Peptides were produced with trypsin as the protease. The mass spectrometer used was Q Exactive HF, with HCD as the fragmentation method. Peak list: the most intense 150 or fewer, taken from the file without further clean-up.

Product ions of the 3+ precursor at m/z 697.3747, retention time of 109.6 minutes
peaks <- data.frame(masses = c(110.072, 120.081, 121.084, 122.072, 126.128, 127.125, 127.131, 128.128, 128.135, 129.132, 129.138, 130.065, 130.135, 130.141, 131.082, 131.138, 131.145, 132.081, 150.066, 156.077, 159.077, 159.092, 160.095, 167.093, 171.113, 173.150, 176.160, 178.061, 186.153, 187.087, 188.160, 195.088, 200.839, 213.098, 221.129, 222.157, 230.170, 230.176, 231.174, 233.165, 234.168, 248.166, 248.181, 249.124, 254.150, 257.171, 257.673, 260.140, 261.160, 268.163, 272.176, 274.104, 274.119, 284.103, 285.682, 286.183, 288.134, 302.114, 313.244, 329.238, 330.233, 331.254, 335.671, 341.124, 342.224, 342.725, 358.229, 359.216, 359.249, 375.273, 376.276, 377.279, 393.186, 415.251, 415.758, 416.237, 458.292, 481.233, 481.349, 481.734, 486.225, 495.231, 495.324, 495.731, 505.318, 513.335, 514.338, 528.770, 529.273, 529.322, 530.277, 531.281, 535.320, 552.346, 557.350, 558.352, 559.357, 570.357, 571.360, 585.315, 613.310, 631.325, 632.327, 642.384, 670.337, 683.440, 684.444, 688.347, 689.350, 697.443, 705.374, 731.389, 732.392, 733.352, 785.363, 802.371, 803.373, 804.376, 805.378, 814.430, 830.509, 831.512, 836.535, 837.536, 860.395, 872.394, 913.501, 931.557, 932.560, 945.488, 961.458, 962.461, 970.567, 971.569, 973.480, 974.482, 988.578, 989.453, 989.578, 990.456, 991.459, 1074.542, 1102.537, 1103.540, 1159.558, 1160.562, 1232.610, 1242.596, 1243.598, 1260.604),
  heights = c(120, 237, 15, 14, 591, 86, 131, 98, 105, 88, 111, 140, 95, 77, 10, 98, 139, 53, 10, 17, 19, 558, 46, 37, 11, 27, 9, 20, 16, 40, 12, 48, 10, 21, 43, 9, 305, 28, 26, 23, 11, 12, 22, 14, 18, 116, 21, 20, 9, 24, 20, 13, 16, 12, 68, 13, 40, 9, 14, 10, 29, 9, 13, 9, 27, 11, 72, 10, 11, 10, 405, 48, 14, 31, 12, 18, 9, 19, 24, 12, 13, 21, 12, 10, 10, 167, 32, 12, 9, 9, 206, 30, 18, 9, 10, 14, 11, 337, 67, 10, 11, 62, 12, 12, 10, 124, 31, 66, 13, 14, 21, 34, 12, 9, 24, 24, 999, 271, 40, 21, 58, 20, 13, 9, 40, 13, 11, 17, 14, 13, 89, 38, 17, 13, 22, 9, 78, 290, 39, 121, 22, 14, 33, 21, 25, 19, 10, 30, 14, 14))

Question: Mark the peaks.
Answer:
376.276 y1
513.335 y2
257.171 y2²⁺
570.357 y3
285.682 y3²⁺
683.440 y4
342.224 y4²⁺
830.509 y5
415.758 y5²⁺
931.557 y6
988.578 y7
358.229 b1
415.251 b2
530.277 b3
631.325 b4
688.347 b5
803.373 b6
989.453 b7
1102.537 b8
1159.558 b9
1260.604 b10
359.249 y1-NH3
495.324 y2-H2O
552.346 y3-H2O
970.567 y7-H2O
613.310 b4-H2O
670.337 b5-H2O
785.363 b6-H2O
1242.596 b10-H2O
330.233 a1
961.458 a7
1074.542 a8
1232.610 a10
131.082 int. TG-CO
159.077 int. TG
167.093 int. GH-CO
171.113 int. IG
195.088 int. GH
221.129 int. TF-CO
233.165 int. FL-CO
249.124 int. TF
261.160 int. FL
274.104 int. GDT
274.119 int. DW-CO
302.114 int. DW
110.072 imm. H
120.081 imm. F
159.092 imm. W
230.170 tag ion
126.128 reporter ion
127.125 reporter ion
127.131 reporter ion
128.128 reporter ion
128.135 reporter ion
129.132 reporter ion
129.138 reporter ion
130.135 reporter ion
130.141 reporter ion
131.138 reporter ion
131.145 reporter ion
121.084 imm. F+i
160.095 imm. W+i
231.174 tag ion+i
257.673 y2²⁺+i
286.183 y3²⁺+i
342.725 y4²⁺+i
377.279 y1+i
514.338 y2+i
531.281 b3+i
571.360 y3+i
632.327 b4+i
684.444 y4+i
689.350 b5+i
804.376 b6+i
805.378 b6+2i
831.512 y5+i
932.560 y6+i
962.461 a7+i
971.569 y7-H2O+i
989.578 y7+i
990.456 b7+i
991.459 b7+2i
1103.540 b8+i
1160.562 b9+i
1243.598 b10-H2O+i

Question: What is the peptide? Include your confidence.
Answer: (+229.16)-QGDTGDWIGTFLGHK(+229.16) (prob. 99%)

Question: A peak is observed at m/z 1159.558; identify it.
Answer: The peak at m/z 1159.558 comes from b9, that is, the first 9 residues (QGDTGDWIG), charge 1+.

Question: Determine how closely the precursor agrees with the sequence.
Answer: The theoretical m/z is 697.3739, which gives an error of +1.2 ppm.